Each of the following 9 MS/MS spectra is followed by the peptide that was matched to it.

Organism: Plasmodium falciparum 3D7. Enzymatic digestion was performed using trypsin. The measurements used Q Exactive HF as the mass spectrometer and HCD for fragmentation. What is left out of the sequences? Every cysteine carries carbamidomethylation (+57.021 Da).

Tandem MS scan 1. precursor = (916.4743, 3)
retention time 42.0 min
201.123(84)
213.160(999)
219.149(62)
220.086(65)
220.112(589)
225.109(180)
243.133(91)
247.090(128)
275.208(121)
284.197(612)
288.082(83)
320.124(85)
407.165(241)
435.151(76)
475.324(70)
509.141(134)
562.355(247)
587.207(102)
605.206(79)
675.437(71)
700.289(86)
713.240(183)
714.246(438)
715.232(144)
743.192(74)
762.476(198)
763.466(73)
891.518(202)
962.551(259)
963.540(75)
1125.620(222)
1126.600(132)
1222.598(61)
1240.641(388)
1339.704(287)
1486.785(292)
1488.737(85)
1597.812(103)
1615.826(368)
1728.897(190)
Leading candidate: VLALSTDDGFIEFVDYAESISSIKK (confidence 99%)
Calculated mass: 2746.3953 Da; Error: +2.1 ppm; Explained intensity: 63%
Marked peaks:
201.123: internal LS
213.160: b2
243.133: internal IE
275.208: y2
284.197: b3
288.082: internal DDG
320.124: internal DGF
435.151: internal DDGF
475.324: y4
562.355: y5
675.437: y6
762.476: y7
891.518: y8
962.551: y9
1125.620: y10
1240.641: y11
1339.704: y12
1486.785: y13
1597.812: y14-H2O
1615.826: y14
1728.897: y15

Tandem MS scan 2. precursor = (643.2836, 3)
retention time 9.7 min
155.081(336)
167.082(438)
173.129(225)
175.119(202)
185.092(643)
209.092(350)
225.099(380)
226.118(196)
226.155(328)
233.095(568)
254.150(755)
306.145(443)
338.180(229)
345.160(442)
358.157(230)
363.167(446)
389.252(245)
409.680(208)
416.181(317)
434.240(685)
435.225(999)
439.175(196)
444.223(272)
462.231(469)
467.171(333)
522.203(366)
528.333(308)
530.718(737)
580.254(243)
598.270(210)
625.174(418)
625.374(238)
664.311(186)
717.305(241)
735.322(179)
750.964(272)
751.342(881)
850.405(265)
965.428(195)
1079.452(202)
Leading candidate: EMSHIHNNDVSCDNKK (confidence 90%)
Calculated mass: 1926.8312 Da; Error: -1.2 ppm; Explained intensity: 31%
Marked peaks:
233.095: a2
389.252: y3
416.181: b7-H2O(2+)
467.171: b4-H2O
530.718: b9-H2O(2+)
580.254: b5-H2O
598.270: b5
664.311: y5
717.305: b6-H2O
735.322: b6
751.342: y6
850.405: y7
965.428: y8

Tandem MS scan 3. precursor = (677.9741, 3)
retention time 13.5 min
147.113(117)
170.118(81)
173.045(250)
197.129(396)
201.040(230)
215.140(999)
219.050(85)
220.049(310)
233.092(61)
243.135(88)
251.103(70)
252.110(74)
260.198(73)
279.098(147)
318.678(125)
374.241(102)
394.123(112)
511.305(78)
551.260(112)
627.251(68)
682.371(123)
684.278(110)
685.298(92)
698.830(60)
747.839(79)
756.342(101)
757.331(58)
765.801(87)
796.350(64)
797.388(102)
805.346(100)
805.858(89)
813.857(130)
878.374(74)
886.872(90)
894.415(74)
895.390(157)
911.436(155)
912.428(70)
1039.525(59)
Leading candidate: EIYDDENNKNDGNHNIK (confidence 99%)
Calculated mass: 2030.8930 Da; Error: +3.7 ppm; Explained intensity: 57%
Marked peaks:
147.113: y1
215.140: a2
243.135: b2
251.103: internal YD-CO
252.110: internal NH
260.198: y2
279.098: internal YD
374.241: y3
394.123: internal YDD
511.305: y4
682.371: y6
698.830: y12(2+)
747.839: y13-NH3(2+)
756.342: y13(2+)
797.388: y7
805.346: y14-NH3(2+)
813.857: y14(2+)
886.872: b15(2+)
894.415: y8-NH3
895.390: y15(2+)
911.436: y8
1039.525: y9

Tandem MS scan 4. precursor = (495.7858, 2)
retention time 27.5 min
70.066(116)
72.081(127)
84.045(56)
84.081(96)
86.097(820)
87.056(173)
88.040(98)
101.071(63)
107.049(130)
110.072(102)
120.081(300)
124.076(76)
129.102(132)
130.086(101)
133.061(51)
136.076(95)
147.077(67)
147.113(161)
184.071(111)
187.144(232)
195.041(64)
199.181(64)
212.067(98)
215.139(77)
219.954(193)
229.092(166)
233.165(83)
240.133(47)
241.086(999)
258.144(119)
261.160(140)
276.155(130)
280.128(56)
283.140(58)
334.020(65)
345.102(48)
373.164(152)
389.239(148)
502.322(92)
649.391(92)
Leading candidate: NNLFIIEK (confidence 99%)
Calculated mass: 989.5546 Da; Error: +2.5 ppm; Explained intensity: 48%
Marked peaks:
84.045: imm. E-H2O
84.081: imm. K-NH3
86.097: imm. L/I
87.056: a1
120.081: imm. F
129.102: y1-H2O
130.086: y1-NH3
147.113: y1
212.067: b2-NH3
229.092: b2
233.165: internal LF-CO
258.144: y2-H2O
261.160: internal LF
276.155: y2
389.239: y3
502.322: y4
649.391: y5

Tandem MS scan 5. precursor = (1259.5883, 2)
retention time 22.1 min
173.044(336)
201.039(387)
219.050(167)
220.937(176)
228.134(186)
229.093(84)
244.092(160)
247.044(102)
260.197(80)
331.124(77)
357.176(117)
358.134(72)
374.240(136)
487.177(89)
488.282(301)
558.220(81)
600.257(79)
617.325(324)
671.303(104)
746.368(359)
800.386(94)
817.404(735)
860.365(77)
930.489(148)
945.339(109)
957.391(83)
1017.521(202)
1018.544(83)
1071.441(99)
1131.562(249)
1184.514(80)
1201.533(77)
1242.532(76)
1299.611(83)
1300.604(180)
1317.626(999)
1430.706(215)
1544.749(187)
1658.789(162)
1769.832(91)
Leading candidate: INESSSNQNNIGENSIAEENNIK (confidence 99%)
Calculated mass: 2517.1579 Da; Error: +1.6 ppm; Explained intensity: 77%
Marked peaks:
228.134: b2
229.093: internal NN
244.092: internal NE
260.197: y2
331.124: internal NES
357.176: b3
358.134: internal ENN
374.240: y3
487.177: internal EENN
488.282: y4
600.257: b6-H2O
617.325: y5
746.368: y6
817.404: y7
860.365: b8
930.489: y8
957.391: b9-NH3
1017.521: y9
1071.441: b10-NH3
1131.562: y10
1184.514: b11-NH3
1201.533: b11
1299.611: y12-H2O
1300.604: y12-NH3
1317.626: y12
1430.706: y13
1544.749: y14
1658.789: y15
1769.832: y16-NH3

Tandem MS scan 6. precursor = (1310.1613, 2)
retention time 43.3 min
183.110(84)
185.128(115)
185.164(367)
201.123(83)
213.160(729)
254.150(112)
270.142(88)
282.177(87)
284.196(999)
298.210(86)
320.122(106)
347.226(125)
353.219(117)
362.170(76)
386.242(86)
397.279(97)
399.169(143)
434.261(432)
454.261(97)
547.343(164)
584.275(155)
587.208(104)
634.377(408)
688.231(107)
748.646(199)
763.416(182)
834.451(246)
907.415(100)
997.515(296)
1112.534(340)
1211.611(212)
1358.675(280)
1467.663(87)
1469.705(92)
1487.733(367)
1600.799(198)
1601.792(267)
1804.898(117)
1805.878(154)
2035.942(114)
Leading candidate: VLALSTDDGFIEFVDYAESISSIK (confidence 99%)
Calculated mass: 2618.3003 Da; Error: +2.9 ppm; Explained intensity: 78%
Marked peaks:
185.128: internal LA
185.164: a2
201.123: internal LS
213.160: b2
284.196: b3
298.210: internal LAL
320.122: internal DGF
347.226: y3
362.170: internal FVD
397.279: b4
434.261: y4
547.343: y5
634.377: y6
763.416: y7
834.451: y8
997.515: y9
1112.534: y10
1211.611: y11
1358.675: y12
1469.705: y13-H2O
1487.733: y13
1600.799: y14
1601.792: y14 isotope
1804.898: y16

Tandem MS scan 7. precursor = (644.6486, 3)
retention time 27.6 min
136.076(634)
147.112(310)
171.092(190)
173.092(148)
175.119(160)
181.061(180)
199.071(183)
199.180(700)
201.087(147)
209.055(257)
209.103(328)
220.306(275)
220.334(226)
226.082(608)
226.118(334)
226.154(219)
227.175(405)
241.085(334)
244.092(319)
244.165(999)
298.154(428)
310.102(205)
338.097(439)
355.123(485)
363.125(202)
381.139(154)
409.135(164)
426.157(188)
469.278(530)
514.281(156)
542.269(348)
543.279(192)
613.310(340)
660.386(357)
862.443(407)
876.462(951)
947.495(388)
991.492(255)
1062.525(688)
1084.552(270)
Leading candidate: ENEAAGYIHAPYFPQPK (confidence 90%)
Calculated mass: 1930.9214 Da; Error: +1.3 ppm; Explained intensity: 49%
Marked peaks:
136.076: imm. Y
147.112: y1
173.092: internal EA-CO
201.087: internal EA
209.103: internal HA
226.082: b2-H2O
226.118: internal PQ
226.154: y2-H2O
244.092: b2
244.165: y2
355.123: b3-H2O
426.157: b4-H2O
469.278: y4
876.462: y7
947.495: y8
1084.552: y9

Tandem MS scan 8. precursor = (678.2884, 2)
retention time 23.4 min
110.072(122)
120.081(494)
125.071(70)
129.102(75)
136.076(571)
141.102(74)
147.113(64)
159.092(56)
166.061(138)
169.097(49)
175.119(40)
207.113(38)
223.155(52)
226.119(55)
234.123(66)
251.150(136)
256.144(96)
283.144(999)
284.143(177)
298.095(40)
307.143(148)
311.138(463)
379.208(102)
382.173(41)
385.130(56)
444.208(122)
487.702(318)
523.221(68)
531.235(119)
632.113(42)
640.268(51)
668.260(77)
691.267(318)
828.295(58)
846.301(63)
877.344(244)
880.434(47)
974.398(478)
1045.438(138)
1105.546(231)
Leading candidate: FYAPWCSHCK (confidence 99%)
Calculated mass: 1354.5587 Da; Error: +2.6 ppm; Explained intensity: 79%
Marked peaks:
110.072: imm. H
120.081: imm. F
129.102: y1-H2O
136.076: imm. Y
141.102: internal AP-CO
147.113: y1
159.092: imm. W
169.097: internal AP
283.144: a2
298.095: internal HC
307.143: y2
311.138: b2
382.173: b3
385.130: internal CSH
444.208: y3
487.702: y7(2+)
523.221: y8(2+)
531.235: y4
668.260: internal PWCSH
691.267: y5
828.295: internal PWCSHC
877.344: y6
974.398: y7
1045.438: y8

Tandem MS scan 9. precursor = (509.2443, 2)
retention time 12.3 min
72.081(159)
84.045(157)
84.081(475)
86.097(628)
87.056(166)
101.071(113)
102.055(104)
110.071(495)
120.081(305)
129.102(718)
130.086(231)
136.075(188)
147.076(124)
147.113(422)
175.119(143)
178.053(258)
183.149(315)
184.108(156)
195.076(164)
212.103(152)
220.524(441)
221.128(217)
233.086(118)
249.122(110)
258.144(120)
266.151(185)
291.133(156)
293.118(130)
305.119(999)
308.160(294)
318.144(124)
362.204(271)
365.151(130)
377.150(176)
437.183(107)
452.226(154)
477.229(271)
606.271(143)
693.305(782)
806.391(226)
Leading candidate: NPLSEDSQK (confidence 99%)
Calculated mass: 1016.4775 Da; Error: -3.3 ppm; Explained intensity: 54%
Marked peaks:
84.045: imm. E-H2O
84.081: imm. K-NH3
86.097: imm. L/I
87.056: a1
101.071: imm. Q
102.055: imm. E
129.102: y1-H2O
130.086: y1-NH3
147.113: y1
184.108: a2
195.076: b2-NH3
212.103: b2
258.144: y2-NH3
308.160: b3-NH3
362.204: y3
452.226: y8(2+)
477.229: y4
606.271: y5
693.305: y6
806.391: y7